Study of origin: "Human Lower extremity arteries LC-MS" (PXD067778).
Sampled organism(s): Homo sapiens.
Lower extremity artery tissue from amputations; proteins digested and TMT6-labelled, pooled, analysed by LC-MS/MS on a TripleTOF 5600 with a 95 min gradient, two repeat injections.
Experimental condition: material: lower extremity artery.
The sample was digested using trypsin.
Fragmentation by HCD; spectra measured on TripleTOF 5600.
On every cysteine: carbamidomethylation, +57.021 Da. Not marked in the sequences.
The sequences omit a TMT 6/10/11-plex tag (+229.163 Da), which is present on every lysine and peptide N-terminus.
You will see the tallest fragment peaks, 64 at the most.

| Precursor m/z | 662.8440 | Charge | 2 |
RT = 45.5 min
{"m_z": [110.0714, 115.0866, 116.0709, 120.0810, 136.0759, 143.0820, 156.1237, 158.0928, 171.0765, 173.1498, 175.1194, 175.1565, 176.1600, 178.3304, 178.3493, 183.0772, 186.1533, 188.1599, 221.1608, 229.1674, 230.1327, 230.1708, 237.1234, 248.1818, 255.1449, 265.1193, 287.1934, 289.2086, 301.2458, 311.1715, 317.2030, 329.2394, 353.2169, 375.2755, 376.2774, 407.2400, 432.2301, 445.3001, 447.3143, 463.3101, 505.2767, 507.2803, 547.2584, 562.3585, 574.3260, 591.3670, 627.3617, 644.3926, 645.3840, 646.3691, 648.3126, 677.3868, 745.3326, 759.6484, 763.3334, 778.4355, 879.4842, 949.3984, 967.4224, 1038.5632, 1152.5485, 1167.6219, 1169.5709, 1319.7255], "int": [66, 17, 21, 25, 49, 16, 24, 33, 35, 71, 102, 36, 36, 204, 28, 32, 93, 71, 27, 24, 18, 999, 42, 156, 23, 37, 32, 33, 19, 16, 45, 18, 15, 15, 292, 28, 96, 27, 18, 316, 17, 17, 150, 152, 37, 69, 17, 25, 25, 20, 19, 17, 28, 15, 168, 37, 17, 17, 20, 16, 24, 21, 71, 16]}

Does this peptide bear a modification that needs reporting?
No, none.

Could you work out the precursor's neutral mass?
The m/z less the proton mass (1.00728), all multiplied by 2, is 1323.673 Da.

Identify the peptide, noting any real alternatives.
SDDTDWK
How sure: 99%

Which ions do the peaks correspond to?
230.17: tag ion, 289.21: a1, 317.20: b1, 376.28: y1, 432.23: b2, 547.26: b3, 562.36: y2, 648.31: b4, 677.39: y3, 745.33: b5-H2O, 763.33: b5, 778.44: y4

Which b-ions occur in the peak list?
b1, b2, b3, b4 and b5.

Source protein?
Titin (TTN, Q8WZ42), residues 27052 to 27058.

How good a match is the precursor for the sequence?
The calculated m/z comes out at 662.8429, for an error of +1.7 ppm.

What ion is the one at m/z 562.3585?
The peak at m/z 562.3585 is the ion y2, which here means the last 2 residues (WK), charge 1+.